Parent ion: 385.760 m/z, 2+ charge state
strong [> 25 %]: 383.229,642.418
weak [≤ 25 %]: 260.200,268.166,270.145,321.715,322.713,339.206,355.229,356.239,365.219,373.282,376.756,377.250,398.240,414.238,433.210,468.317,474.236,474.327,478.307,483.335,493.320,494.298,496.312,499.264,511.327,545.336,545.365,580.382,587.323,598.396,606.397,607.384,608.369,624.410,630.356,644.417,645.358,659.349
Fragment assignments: {"260.200": "y2", "373.282": "y3", "474.327": "y4", "545.365": "y5", "642.418": "y6", "321.715": "y6^2+", "398.240": "b4", "511.327": "b5", "624.410": "b6", "493.320": "b5-H2O", "494.298": "b5-NH3", "606.397": "b6-H2O", "607.384": "b6-NH3", "376.756": "precursor-H2O^2+", "377.250": "precursor-NH3^2+", "270.145": "int PAT", "383.229": "int PATL", "496.312": "int PATLL"}
Proposed sequence: KPATLLK (high, 99%)
Modifications: none
Elemental formula: C36H67N9O9
Monoisotopic mass: 769.5062 Da
Cleavages seen: 6 of 6
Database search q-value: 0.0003
Observed mass: 769.505 Da
Residues whose order the peaks leave open: none

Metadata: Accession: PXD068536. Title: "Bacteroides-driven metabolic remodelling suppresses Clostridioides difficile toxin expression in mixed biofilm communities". The sample under study is from Phocaeicola dorei CL02T00C15. Conditions of this sample: strain: CL02T00C15; medium: SAB+ broth. Protease: trypsin. Instrument used: timsTOF Pro.